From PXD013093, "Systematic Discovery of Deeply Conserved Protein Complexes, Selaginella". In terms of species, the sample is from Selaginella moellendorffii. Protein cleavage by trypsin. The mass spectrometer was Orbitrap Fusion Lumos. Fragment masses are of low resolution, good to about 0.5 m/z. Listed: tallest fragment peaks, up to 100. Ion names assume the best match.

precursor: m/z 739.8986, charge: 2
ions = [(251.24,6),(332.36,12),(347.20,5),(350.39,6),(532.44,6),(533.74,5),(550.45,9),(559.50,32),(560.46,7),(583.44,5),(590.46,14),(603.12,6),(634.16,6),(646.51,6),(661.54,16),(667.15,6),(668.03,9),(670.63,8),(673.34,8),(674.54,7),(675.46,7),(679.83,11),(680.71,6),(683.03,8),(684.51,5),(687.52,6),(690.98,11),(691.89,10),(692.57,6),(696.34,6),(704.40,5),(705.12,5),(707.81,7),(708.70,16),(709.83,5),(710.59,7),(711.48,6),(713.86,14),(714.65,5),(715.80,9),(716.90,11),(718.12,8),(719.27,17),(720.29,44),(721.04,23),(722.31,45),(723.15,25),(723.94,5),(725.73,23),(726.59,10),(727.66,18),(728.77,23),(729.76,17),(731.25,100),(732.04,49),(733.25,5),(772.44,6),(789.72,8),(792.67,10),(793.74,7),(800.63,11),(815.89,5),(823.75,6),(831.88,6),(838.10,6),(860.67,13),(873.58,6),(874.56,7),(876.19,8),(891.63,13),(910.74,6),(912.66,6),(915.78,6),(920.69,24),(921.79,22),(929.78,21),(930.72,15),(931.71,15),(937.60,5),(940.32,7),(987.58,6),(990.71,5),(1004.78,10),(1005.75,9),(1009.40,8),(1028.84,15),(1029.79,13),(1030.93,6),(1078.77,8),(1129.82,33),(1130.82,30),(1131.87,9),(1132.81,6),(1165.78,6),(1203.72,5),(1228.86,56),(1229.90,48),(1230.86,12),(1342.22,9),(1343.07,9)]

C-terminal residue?
Lysine (K)

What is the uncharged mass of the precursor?
1477.783 Da. Working: subtract the proton mass 1.00728 from the m/z, then multiply by 2.

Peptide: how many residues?
13 residues in total.

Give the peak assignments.
y5 (559.50), y6 +Q (687.52), y7 +L (800.63), y8 +E (929.78), y9 +V (1028.84), y10 +T (1129.82), y11 +V (1228.86), b2 +HL (251.24), b3 +V (350.39), b5 +TV (550.45), b7 +EL (792.67), b8 +Q (920.69), b10 +PD (1132.81), b11 +A (1203.72), y8-NH3 (912.66), b3-H2O (332.36), b5-H2O (532.44), b6-H2O (661.54), p-H2O(2+) (731.25), y5 M+1 (560.46), b7 M+1 (793.74), y8 M+1 (930.72), y10 M+1 (1130.82), y11 M+1 (1229.90)

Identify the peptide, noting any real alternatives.
HLVTVELQPDAEK
Probability: 0.99

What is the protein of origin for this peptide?
Peptidase M16C associated domain-containing protein (SELMODRAFT_419272, D8S8E0), residues 520 to 532; number of other genes with the same peptide: 1.